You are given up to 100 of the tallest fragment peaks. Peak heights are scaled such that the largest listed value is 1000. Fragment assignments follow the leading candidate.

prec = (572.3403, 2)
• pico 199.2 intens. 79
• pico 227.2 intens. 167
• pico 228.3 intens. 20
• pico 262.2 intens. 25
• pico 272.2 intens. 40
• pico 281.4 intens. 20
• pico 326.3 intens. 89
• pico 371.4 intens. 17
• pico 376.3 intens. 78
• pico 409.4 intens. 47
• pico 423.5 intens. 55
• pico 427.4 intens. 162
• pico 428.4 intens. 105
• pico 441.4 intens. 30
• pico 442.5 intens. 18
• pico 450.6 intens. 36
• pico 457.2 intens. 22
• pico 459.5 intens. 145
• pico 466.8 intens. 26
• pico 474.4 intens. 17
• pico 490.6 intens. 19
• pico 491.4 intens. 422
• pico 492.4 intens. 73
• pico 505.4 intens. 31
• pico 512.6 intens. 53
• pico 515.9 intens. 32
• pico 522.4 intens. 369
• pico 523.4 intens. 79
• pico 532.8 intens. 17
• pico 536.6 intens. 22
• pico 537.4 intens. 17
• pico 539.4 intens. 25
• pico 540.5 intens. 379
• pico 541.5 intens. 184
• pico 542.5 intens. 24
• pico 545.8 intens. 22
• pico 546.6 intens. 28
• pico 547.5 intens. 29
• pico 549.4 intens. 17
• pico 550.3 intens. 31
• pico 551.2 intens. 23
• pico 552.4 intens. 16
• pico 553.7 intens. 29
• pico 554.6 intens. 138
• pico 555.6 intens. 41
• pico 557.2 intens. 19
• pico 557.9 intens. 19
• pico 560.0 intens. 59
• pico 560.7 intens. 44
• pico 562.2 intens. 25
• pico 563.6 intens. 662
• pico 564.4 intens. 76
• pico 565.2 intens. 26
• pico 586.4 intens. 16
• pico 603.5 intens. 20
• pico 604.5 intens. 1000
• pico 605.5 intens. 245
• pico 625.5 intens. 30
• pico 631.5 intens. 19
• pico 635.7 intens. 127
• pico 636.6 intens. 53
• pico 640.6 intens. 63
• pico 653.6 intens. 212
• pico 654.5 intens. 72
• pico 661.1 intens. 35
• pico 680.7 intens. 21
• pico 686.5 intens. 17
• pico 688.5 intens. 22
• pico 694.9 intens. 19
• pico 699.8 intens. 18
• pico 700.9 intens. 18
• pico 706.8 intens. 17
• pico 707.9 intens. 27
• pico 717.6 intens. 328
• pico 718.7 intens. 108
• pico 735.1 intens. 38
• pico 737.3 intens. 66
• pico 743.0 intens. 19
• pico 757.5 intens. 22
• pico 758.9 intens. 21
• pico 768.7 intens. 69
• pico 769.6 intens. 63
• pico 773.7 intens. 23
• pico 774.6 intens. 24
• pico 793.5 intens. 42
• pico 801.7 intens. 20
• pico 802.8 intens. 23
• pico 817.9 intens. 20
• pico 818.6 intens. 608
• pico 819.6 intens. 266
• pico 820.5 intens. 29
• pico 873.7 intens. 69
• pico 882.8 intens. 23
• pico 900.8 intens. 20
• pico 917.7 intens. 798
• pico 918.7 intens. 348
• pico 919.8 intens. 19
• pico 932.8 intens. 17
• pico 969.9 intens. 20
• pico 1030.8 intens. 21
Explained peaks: 262.2 y2 | 376.3 y3 | 491.4 y4 | 604.5 y5 | 717.6 y6 | 818.6 y7 | 917.7 y8 | 459.5 y8(2+) | 1030.8 y9 | 227.2 b2 | 326.3 b3 | 427.4 b4 | 540.5 b5 | 653.6 b6 | 768.7 b7 | 882.8 b8 | 409.4 b4-H2O | 522.4 b5-H2O | 635.7 b6-H2O | 563.6 prec-H2O(2+) | 492.4 y4 13C | 523.4 b5-H2O 13C | 541.5 b5 13C | 605.5 y5 13C | 636.6 b6-H2O 13C | 654.5 b6 13C | 718.7 y6 13C | 819.6 y7 13C | 918.7 y8 13C
Peptide call: ILVTILDNSR
Certainty: 0.99
PTMs: none | Theoretical neutral mass: 1142.6659 Da | Backbone bonds with an ion: 8 of 9 | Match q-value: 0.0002 | Observed mass: 1142.666 Da | Order not shown by the fragments: S9-R10

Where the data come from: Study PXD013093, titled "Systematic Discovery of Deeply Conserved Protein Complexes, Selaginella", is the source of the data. The biological material was derived from Selaginella moellendorffii. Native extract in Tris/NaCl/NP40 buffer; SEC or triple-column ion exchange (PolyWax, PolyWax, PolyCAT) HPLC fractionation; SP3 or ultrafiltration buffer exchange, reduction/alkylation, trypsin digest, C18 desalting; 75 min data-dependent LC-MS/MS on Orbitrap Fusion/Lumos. Experimental condition: run type: fraction series; material: green tissue; extract: native protein extract, size exclusion chromatography; fraction: SEC fraction 04. Protein digestion was performed with trypsin. Instrument of acquisition: Orbitrap Fusion Lumos. Fragment m/z values are accurate only to about 0.5.